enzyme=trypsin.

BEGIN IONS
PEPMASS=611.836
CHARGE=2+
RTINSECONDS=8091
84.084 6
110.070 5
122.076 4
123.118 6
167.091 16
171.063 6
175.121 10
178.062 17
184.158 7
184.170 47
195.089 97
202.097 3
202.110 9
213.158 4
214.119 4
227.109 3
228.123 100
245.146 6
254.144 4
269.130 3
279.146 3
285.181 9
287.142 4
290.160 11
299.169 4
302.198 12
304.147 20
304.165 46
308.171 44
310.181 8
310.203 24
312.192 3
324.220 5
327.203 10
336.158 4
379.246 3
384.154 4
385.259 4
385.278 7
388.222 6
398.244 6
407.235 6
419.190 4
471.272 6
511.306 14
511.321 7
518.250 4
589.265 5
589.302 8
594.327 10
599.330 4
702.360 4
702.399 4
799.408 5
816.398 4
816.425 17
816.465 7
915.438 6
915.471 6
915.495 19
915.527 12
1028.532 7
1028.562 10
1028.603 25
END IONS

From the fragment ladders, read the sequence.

The 2+ precursor at m/z 611.836 corresponds to a neutral mass of 1221.657 Da.

y ions, from the C-terminus, starting at water plus a proton (19.018):
y1 175.121: +156.103 = R
y2 304.165: +129.044 = E
y3 419.190: +115.025 = D
y4 518.250: +99.060 = V
y5 589.302: +71.052 = A
y7 816.425: +227.123 = a gap consistent with A + R, or L/I + N, or Q + V
y8 915.495: +99.070 = V
y9 1028.562: +113.067 = L/I
Remaining mass between the last y ion and MH+: 194.10 = perhaps P + P

Reading from the N-terminal end, the b series starts at a proton (1.007):
b2 195.089: +194.082 = a gap consistent with G + H
b3 308.171: +113.082 = L/I
b4 407.235: +99.064 = V

That gives [194.082 Da]LV[227.123 Da]AVDER; these steps do not settle the rest. I and L are not distinguished.

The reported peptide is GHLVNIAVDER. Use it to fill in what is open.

- GH: calculated 194.080, observed 194.082
- NI: calculated 227.127, observed 227.123
Whole peptide: calculated 1221.647 Da, measured 1221.657.

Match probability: 0.99
Explained peaks: 195.09 b2, 304.17 y2, 308.17 b3, 915.50 y8, 816.43 y7, 167.09 a2, 290.16 b3-18, 175.12 y1, 1028.56 y9, 327.20 internal LVN, 589.30 y5, 407.24 b4, 398.24 internal VNIA, 799.41 y7-17, 110.07 immonium H, 287.14 y2-17, 702.36 y6, 299.17 internal NIA, 419.19 y3, 518.25 y4, 379.25 a4